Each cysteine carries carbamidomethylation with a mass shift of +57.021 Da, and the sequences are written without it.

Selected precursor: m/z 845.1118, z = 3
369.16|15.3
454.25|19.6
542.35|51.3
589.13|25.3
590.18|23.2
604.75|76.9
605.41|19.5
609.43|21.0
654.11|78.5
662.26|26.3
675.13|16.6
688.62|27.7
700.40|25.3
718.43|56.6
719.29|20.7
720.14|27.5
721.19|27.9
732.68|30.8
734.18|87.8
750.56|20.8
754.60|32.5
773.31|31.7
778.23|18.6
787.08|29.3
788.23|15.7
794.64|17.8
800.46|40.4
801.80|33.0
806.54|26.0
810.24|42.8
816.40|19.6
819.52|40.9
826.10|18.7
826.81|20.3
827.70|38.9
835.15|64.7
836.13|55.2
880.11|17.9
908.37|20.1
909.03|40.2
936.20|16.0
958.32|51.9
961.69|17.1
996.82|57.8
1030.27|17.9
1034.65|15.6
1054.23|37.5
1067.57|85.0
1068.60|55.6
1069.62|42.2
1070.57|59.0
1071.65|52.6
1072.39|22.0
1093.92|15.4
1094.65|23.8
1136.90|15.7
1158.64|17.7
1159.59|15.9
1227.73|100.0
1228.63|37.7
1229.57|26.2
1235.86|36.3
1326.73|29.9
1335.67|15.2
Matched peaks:
- 542.35: y6
- 604.75: b13^2
- 654.11: b14^2
- 700.40: b8-H2O
- 718.43: b8
- 719.29: b8+i
- 732.68: y14^2
- 734.18: b15^2
- 801.80: y25^3
- 908.37: y18^2
- 958.32: y19^2
- 996.82: b20^2
- 1067.57: y11
- 1068.60: y11+i
- 1070.57: b12
- 1227.73: y12
- 1228.63: y12+i
- 1326.73: y13
Possible peptides:
1. MSGASGKVPAAIHVCPEAIDGGPLAK [fairly confident, 90%]
Modifications: only the fixed ones | Precursor mass error: +12.1 ppm | Backbone bonds with an ion: 8 of 25 | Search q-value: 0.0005 | Measured neutral mass: 2532.314 Da

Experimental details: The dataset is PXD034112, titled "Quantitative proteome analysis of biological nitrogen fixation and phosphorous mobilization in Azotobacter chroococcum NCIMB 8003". Experimental condition: organism: Azotobacter chroococcum; strain: NCIMB 8003; material: cells. Enzyme: trypsin. Data were collected with CID fragmentation on Orbitrap Fusion. Fragment m/z values are accurate only to about 0.5.